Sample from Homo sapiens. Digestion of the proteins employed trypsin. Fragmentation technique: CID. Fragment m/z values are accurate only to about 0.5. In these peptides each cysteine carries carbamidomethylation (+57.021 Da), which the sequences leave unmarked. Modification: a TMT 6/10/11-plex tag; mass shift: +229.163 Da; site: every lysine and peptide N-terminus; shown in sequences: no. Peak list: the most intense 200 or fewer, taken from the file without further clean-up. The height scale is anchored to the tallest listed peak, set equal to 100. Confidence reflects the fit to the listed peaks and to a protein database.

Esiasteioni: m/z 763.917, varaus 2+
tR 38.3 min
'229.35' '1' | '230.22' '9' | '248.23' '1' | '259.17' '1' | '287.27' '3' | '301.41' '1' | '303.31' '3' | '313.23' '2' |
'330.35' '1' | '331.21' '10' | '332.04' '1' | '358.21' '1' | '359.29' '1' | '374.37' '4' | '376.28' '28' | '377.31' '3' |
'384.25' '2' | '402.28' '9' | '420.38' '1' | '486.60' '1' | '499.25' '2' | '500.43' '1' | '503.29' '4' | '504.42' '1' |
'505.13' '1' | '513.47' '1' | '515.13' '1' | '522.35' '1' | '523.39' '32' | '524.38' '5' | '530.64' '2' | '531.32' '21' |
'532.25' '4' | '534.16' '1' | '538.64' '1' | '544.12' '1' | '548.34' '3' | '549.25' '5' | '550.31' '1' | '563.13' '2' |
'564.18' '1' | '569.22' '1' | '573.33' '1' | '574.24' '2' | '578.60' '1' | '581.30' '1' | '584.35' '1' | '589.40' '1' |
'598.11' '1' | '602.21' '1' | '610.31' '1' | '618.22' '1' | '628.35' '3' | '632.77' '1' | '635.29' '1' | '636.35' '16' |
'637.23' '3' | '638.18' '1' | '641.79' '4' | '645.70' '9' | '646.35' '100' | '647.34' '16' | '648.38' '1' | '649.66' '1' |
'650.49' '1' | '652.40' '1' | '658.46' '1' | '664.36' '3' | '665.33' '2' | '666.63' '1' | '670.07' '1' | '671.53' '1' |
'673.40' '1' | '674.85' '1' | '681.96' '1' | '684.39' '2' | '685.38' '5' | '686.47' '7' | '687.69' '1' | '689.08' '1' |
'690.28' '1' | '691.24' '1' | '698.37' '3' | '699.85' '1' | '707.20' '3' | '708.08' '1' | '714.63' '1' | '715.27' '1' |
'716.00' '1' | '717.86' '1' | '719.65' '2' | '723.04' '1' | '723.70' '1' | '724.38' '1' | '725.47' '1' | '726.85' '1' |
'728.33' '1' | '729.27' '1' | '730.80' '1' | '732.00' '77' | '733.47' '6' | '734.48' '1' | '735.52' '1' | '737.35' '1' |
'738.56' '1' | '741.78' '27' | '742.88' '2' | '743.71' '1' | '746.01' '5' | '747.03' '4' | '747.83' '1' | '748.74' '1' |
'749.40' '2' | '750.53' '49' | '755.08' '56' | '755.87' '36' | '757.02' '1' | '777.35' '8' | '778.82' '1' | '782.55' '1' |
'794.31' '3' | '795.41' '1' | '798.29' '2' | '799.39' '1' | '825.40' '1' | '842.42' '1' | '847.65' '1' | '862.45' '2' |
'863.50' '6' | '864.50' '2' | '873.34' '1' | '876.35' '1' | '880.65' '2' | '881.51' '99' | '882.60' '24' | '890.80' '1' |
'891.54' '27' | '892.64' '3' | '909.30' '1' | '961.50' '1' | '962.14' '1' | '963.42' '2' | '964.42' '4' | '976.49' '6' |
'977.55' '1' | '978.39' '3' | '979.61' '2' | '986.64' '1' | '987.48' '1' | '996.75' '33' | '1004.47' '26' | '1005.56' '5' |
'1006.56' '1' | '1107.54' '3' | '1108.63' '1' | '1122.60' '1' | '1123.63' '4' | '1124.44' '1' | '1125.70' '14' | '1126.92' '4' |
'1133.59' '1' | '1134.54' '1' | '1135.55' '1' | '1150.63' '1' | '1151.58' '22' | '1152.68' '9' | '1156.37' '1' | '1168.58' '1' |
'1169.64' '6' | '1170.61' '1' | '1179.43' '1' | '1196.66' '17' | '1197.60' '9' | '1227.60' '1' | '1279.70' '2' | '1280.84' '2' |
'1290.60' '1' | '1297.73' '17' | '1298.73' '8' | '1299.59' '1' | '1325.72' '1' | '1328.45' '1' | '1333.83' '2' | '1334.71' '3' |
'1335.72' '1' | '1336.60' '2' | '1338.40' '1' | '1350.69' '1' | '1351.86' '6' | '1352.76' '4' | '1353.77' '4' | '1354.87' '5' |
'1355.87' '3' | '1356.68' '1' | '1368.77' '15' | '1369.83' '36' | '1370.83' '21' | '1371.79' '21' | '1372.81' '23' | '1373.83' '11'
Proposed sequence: TAEDMNLFK, near certain
Modifications: only the fixed ones; Matched intensity: 56%; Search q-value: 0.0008; Protein: Acyl-CoA 6-desaturase (FADS2, O95864); Location: 119-127; Precursor neutral mass: 1525.819 Da; Order not shown by the fragments: none
Explained peaks:
ion	m/z
a1+	303.31
b1+	331.21
a2+	374.37
y1+	376.28
y1+ isotope	377.31
b2+	402.28
a3+	503.29
y2+	523.39
y2+ isotope	524.38
b3+	531.32
b3+ isotope	532.25
b4-H2O+	628.35
y3+	636.35
y3+ isotope	637.23
b4+	646.35
b4+ isotope	647.34
y4-NH3+	733.47
y4-NH3+ isotope	734.48
y4+	750.53
prec-H2O++	755.08
b5+	777.35
y5+	881.51
y5+ isotope	882.60
b6+	891.54
b6+ isotope	892.64
a7+	976.49
y6+	996.75
b7+	1004.47
b7+ isotope	1005.56
y7-H2O+	1107.54
y7-H2O+ isotope	1108.63
a8+	1123.63
y7+	1125.70
b8+	1151.58
b8+ isotope	1152.68
y8+	1196.66
y8+ isotope	1197.60